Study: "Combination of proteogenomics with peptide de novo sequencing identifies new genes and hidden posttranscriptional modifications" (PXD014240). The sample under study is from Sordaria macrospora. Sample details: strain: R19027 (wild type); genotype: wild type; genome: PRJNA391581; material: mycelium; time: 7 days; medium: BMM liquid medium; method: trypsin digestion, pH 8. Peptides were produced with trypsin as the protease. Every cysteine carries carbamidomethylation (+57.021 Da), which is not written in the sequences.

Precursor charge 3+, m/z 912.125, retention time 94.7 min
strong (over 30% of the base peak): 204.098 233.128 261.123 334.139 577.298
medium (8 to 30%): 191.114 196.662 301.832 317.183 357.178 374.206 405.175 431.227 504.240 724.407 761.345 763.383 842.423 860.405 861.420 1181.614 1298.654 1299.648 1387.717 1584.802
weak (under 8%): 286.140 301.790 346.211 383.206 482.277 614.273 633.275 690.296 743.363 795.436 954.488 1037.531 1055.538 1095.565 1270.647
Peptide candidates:
1) AFDAVEGAVGGKPVWVTETGWPYIGQ - 90%
Chemical formula: C128H184N30O37; Calculated monoisotopic mass: 2733.3439 Da; Explained intensity: 78%; Source protein: Glucan 1,3-beta-glucosidase (SMACR_08936, A0A8S8ZNZ9); Residues: 228-253; Protein's organism: Sordaria macrospora; Neutral mass: 2733.353 Da; Specificity: one end was not made by the enzyme
Identified fragments: 204.10 = y2; 317.18 = y3; 577.30 = y5; 763.38 = y6; 334.14 = b3; 405.18 = b4; 504.24 = b5; 690.30 = b7; 761.35 = b8; 860.41 = b9; 1298.65 = b14; 1181.61 = b13-H2O; 233.13 = internal PY-CO; 261.12 = internal PY; 286.14 = internal DAV; 357.18 = internal AVEG; 374.21 = internal PYI; 383.21 = internal PVW; 431.23 = internal PYIG; 482.28 = internal PVWV; 1299.65 = b14 13C